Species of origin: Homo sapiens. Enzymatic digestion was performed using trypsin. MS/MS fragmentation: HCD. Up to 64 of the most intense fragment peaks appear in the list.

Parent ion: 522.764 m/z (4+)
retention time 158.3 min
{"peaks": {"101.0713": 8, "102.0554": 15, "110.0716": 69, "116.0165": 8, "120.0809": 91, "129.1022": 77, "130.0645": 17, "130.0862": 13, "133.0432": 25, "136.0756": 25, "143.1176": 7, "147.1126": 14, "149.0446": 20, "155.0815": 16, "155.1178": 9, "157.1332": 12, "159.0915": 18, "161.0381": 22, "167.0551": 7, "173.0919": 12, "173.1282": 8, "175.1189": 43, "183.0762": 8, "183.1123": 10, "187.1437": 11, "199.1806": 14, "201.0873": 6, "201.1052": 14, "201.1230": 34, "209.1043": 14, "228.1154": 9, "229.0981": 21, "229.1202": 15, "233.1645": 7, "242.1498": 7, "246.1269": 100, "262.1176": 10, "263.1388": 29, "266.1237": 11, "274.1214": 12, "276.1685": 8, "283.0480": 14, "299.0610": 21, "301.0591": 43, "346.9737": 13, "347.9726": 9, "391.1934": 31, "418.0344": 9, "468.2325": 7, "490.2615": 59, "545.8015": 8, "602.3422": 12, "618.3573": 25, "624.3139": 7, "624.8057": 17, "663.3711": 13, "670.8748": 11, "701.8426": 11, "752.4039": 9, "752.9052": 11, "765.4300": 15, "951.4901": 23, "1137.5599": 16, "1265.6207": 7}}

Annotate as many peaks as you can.
mz,ion
175.12,y1 +R
391.19,y3 +SE
490.26,y4 +V
618.36,y5 +K
765.43,y6 +F
1265.62,y10
701.84,y11 2+ +H
468.23,y11 3+
274.12,b2 +C[Carbamidomethyl]I
1137.56,b9
624.31,y10-H2O 2+
624.81,y10-NH3 2+
133.04,a1
246.13,a2
201.12,internal-LD-CO
209.10,internal-AH
229.12,internal-LD
266.12,internal-HQ
276.17,internal-FK
101.07,Imm-Q
102.06,Imm-E
110.07,Imm-H
120.08,Imm-F
159.09,Imm-W

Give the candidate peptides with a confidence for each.
C[Carbamidomethyl]ILDLAHQWGEFKVSER, probability 99%

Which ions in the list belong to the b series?
b2 and b9.

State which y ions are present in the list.
y1, y3, y4, y5, y6, y10 and y11.